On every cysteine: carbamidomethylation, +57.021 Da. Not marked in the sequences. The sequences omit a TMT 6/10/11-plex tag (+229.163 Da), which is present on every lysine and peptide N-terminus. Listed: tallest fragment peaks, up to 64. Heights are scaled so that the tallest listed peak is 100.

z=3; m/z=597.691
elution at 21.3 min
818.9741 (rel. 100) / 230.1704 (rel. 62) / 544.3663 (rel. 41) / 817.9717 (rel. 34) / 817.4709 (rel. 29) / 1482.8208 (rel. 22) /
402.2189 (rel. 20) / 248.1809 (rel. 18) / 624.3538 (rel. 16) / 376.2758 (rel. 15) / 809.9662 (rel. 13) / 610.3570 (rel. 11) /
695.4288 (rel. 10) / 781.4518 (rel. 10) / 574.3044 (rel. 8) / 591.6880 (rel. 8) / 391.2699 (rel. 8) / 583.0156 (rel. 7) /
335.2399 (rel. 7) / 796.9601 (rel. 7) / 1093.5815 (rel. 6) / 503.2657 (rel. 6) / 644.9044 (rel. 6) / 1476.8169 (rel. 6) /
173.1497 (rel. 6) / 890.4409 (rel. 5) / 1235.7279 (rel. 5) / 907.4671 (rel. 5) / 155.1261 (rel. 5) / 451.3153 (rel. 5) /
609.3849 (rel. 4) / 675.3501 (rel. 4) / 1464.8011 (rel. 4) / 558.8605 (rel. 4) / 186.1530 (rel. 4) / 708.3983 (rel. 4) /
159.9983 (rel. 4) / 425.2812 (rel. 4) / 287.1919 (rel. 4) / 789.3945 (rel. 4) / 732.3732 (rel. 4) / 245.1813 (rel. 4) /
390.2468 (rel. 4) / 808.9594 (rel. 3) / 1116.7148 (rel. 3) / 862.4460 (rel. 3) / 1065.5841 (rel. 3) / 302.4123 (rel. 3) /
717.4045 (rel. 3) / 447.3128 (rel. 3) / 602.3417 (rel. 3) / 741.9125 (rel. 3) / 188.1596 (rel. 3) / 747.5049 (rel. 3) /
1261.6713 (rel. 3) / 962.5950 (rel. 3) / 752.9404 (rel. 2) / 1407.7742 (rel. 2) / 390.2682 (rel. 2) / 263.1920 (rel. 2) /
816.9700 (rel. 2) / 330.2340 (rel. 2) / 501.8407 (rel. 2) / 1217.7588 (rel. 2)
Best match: GDTATGGTKPAK, confident, 99%
Source protein: Elongation factor P (efp, Q54760); Location: 142-153
Assignments: 230.1704 (tag ion) | 287.1919 (b1) | 376.2758 (y1) | 402.2189 (b2) | 447.3128 (y2) | 451.3153 (y4^2) | 501.8407 (y5^2) | 503.2657 (b3) | 544.3663 (y3) | 558.8605 (y7^2) | 574.3044 (b4) | 591.6880 (precursor-H2O^3) | 609.3849 (y8^2) | 624.3538 (b9^2) | 644.9044 (y9^2) | 675.3501 (b5) | 695.4288 (y10^2) | 708.3983 (b11^2) | 732.3732 (b6) | 752.9404 (y11^2) | 789.3945 (b7) | 862.4460 (a8) | 890.4409 (b8) | 1116.7148 (y7) | 1217.7588 (y8)

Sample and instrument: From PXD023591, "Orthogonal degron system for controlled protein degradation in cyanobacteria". Biological source: Synechococcus elongatus PCC 7942 = FACHB-805. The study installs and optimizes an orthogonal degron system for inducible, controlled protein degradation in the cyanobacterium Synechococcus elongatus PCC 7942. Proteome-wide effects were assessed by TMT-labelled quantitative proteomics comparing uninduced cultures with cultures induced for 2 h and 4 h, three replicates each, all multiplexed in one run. Sample conditions: strain: PCC 7942; method: TMT labelling, nanoLC-MS/MS Q Exactive HF-X, HCD DDA; mixed conditions: uninduced, 2 h induced, 4 h induced degron system (3 replicates each). Digested with trypsin.